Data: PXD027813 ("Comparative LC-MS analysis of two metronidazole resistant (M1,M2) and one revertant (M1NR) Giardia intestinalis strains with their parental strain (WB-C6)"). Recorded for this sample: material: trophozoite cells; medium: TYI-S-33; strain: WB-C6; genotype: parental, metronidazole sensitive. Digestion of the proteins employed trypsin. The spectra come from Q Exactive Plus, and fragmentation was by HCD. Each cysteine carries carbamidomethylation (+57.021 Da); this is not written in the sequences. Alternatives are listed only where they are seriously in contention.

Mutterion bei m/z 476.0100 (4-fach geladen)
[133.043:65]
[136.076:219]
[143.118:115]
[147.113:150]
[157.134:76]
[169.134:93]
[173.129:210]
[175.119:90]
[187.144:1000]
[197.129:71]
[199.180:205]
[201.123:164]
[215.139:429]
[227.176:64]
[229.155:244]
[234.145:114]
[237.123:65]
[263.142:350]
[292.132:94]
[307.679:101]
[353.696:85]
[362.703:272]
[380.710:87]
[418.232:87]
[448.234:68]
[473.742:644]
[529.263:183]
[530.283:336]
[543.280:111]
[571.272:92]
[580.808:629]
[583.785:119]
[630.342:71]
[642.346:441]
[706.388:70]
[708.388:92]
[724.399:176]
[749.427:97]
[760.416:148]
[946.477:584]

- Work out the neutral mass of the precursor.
  1900.011 Da; that is (m/z − 1.00728) times 4.

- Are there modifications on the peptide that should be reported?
  No modifications to list.

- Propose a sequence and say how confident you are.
  VKEGDIVTIGECRPLSK (99%)

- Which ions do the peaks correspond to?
    187.14 int. TI-CO
  473.74 y8++
  580.81 y10++
  946.48 y8
  642.35 b6
  215.14 int. TI
  530.28 y9++
  173.13 int. VT-CO
  529.26 b5
  201.12 int. VT
  147.11 y1
  760.42 y6
  234.15 y2
  380.71 y6++
  630.34 y11++
  197.13 int. TI-H2O
  133.04 imm C(cam)

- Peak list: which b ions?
  b5 and b6.

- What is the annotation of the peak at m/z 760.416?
  The ion observed at m/z 760.416 is y6. It represents the last 6 residues (CRPLSK), charge 1+.